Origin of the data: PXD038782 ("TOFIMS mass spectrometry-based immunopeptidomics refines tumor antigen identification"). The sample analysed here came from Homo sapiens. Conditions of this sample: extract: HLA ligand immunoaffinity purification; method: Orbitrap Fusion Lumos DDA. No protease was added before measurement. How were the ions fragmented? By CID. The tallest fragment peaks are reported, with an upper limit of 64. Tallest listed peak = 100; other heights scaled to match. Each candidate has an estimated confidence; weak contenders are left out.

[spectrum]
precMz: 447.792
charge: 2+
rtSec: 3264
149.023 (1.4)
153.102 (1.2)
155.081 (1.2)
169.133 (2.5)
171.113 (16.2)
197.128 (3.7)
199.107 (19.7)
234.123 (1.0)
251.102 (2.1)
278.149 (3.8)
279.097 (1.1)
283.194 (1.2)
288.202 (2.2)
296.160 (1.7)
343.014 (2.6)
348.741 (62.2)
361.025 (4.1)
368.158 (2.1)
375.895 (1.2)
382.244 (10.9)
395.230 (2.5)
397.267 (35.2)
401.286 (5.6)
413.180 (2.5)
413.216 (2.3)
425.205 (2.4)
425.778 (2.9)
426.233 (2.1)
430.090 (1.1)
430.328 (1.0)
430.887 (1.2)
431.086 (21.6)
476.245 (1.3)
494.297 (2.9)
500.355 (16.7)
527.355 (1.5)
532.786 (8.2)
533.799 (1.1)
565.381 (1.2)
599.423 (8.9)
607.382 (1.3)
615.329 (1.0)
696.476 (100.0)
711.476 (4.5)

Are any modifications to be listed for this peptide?
No, nothing to report.

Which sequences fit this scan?
TPPVVLRL [high, 99%]

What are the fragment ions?
| m/z | ion |
|---|---|
| 696.476 | y6 |
| 348.741 | y6^2 |
| 397.267 | y7^2 |
| 199.107 | b2 |
| 500.355 | y4 |
| 171.113 | a2 |
| 382.244 | b7^2 |
| 599.423 | y5 |
| 401.286 | y3 |
| 278.149 | b3-H2O |
| 197.128 | internal PV |
| 494.297 | b5 |
| 169.133 | internal PV-CO |
| 395.230 | b4 |
| 288.202 | y2 |
| 296.160 | b3 |
| 607.382 | b6 |
| 565.381 | internal PVVLR |

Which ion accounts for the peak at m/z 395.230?
At m/z 395.230 the ion is b4, which denotes the first 4 residues (TPPV), charge 1+.